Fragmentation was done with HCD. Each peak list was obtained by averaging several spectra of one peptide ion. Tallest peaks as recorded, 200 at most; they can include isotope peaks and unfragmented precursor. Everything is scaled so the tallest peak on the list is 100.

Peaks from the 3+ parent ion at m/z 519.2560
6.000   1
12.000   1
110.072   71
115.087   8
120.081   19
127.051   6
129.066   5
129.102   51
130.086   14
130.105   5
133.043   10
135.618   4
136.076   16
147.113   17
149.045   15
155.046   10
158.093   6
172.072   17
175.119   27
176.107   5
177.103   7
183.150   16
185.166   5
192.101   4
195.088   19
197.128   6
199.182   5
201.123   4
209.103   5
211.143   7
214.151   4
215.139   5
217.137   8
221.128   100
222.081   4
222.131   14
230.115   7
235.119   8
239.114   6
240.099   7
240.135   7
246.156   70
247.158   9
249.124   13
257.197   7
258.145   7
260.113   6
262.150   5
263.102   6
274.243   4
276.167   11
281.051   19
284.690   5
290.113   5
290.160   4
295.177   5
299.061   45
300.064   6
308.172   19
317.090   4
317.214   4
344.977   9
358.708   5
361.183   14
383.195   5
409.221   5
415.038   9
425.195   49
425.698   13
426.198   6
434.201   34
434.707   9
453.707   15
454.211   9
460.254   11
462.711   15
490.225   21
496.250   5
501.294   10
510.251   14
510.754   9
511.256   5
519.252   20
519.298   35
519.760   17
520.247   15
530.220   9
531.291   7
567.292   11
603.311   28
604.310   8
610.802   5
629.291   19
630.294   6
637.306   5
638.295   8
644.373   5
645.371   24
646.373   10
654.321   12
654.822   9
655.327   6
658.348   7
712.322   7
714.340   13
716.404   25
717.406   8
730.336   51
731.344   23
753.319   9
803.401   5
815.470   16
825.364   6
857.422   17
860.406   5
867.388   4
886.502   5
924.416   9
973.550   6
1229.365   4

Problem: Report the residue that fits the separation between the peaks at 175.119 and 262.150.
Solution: Gap: 87.031 | Match: serine (S) | Residue mass: 87.032

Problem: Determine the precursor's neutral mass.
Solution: The value is 1554.746 Da, the product of (m/z − 1.00728) and 3.

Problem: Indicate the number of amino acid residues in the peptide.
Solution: 15 residues in total.

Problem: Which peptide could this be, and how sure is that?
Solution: {"TFSSC(cam)SAVAPKTGSR": "99%"}

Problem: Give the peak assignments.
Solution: a2 (221.128), y1 (175.119), y7 (716.404), y6 (645.371), precursor^3 (519.252), F immonium (120.081), y8 (815.470), a2 iso1 (222.131), b2 (249.124), y13^2 (654.321), y11^2 (567.292), y6 iso1 (646.373), C(cam) immonium (133.043), y13^2 iso1 (654.822), y7 iso1 (717.406), y5-NH3 (531.291), int SAV-H2O (240.135), int SAV (258.145), y13^2 iso2 (655.327), y10 (973.550), y1-NH3 (158.093), y7^2 (358.708), y9 (886.502), y12^2 (610.802), y2 (262.150)

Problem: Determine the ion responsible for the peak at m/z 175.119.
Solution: The ion y1 accounts for m/z 175.119: the last residue (R), charge 1+.

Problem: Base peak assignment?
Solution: At m/z 221.128: a2, corresponding to the first 2 residues (TF), charge 1+, minus CO.